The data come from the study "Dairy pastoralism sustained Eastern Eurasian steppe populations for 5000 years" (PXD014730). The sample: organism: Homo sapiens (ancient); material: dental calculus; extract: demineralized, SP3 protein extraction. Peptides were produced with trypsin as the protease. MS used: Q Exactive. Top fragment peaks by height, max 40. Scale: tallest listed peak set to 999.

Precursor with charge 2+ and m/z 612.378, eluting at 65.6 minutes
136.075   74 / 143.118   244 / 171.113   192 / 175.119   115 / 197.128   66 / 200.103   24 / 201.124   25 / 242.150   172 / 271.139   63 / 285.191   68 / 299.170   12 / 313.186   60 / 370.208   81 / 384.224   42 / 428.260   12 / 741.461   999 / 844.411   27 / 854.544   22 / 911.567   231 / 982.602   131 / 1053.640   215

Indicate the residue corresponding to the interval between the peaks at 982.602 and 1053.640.
Difference 71.038, in line with alanine (A) (residue mass 71.037).

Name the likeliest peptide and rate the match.
AVAAGIPVVLASR
Confidence: 0.99

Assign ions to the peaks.
y7 = 741.461; a2 = 143.118; y9 = 911.567; y11 = 1053.640; b2 = 171.113; b3 = 242.150; y10 = 982.602; y1 = 175.119; b5 = 370.208; a4 = 285.191; int(PV) = 197.128; b4 = 313.186; int(AAG) = 200.103; y8 = 854.544; int(VAAG) = 299.170; y4-H2O = 428.260

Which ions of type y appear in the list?
y1, y7, y8, y9, y10 and y11.

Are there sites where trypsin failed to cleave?
No missed sites.

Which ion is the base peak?
The ion y7 accounts for m/z 741.461: the last 7 residues (PVVLASR), charge 1+.